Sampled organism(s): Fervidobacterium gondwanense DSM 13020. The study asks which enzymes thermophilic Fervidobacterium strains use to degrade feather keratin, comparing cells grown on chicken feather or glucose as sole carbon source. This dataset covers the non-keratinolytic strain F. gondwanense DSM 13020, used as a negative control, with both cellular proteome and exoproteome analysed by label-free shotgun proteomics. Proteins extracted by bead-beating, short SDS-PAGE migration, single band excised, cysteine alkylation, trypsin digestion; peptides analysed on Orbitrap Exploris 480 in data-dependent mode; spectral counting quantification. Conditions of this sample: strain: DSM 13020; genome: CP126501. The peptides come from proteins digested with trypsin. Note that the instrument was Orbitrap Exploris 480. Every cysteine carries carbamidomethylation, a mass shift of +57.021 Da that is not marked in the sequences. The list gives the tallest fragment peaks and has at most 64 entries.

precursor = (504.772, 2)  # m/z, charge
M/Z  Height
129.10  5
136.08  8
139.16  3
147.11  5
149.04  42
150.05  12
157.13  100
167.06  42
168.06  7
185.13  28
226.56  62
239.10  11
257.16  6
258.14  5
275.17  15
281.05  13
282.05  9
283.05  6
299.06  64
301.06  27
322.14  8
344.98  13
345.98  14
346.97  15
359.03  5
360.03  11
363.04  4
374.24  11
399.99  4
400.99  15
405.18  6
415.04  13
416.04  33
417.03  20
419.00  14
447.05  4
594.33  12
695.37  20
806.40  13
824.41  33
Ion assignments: 157.13 a2 | 824.41 y7 | 185.13 b2 | 695.37 y6 | 275.17 y2 | 806.40 y7-H2O | 594.33 y5 | 374.24 y3 | 322.14 int TGY | 136.08 Imm-Y | 257.16 y2-H2O | 147.11 y1 | 258.14 y2-NH3 | 129.10 y1-H2O
Candidate: AIETGYVQK, 99%
Elemental formula: C45H73N11O15
Calculated mass: 1007.5288 Da
Share of listed intensity explained: 37%
Species: Fervidobacterium gondwanense
Neutral mass: 1007.529 Da
Order not fixed by the main ion series: A1-I2, G5-Y6